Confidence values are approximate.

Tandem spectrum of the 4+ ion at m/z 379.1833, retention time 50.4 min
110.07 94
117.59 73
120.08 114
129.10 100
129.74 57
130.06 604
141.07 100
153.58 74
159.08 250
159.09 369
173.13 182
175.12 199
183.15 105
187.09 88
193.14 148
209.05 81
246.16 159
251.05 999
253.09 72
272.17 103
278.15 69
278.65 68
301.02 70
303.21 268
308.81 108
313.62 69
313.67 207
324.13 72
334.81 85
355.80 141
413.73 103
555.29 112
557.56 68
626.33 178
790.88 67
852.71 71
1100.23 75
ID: DAEWWSLAHDKR
Estimated confidence: very likely, 90%
Modified residues: none | Molecular formula: C68H96N20O20 | Mass error: -4.5 ppm | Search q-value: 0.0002 | Neutral mass: 1512.704 Da | Residues the ladder does not order: D1-W5, S6-L7, H9-D10
Peaks accounted for:
* 159.09 = immonium W
* 303.21 = y2
* 159.08 = a2
* 313.67 = y5²⁺
* 175.12 = y1
* 626.33 = y5
* 555.29 = y4
* 413.73 = y7²⁺
* 110.07 = immonium H
* 278.15 = y4²⁺

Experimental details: The sample analysed here came from Nitrospira moscoviensis. Experimental condition: run type: fraction series; strain: M-1; genome: NZ_CP011801.1; material: cells; medium: NOB mineral salts medium with nitrite; setting: membrane bioreactor, steady state; extract: soluble protein fraction, high pH reversed-phase fractionated; fraction: high pH fraction 5. Protease for the digest: trypsin. Mass spectrometer: Q Exactive.